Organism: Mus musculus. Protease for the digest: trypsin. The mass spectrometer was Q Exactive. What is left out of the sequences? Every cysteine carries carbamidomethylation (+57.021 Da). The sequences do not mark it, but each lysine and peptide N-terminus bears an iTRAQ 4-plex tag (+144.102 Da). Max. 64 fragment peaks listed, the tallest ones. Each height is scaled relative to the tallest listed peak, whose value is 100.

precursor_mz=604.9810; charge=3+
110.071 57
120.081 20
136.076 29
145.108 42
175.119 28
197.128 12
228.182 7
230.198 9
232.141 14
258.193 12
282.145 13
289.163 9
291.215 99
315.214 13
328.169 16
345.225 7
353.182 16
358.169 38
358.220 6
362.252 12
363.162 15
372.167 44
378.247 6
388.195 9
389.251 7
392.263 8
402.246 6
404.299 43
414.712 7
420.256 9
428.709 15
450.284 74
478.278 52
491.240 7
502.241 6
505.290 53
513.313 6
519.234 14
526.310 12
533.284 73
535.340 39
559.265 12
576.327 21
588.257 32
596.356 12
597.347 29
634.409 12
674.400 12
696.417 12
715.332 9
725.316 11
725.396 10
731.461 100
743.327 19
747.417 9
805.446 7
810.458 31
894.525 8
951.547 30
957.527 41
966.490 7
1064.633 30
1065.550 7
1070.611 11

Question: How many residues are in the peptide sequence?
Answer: Peptide length = 14 residues.

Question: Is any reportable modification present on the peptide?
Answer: None.

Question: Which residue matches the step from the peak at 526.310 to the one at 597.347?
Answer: Gap: 71.037 | Match: alanine (A) | Residue mass: 71.037

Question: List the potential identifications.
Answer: DQMSHLFNVAHTLR [0.99]

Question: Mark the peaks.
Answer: 175.119 y1; 389.251 y3; 526.310 y4; 597.347 y5; 696.417 y6; 810.458 y7; 957.527 y8; 1070.611 y9; 388.195 b2; 519.234 b3; 743.327 b5; 372.167 b5++; 428.709 b6++; 502.241 b7++; 559.265 b8++; 588.257 b4-H2O; 725.316 b5-H2O; 363.162 b5-H2O++; 232.141 a1; 491.240 a3; 715.332 a5; 110.071 H immonium; 120.081 F immonium; 145.108 intact tag

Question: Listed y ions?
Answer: y1, y3, y4, y5, y6, y7, y8 and y9.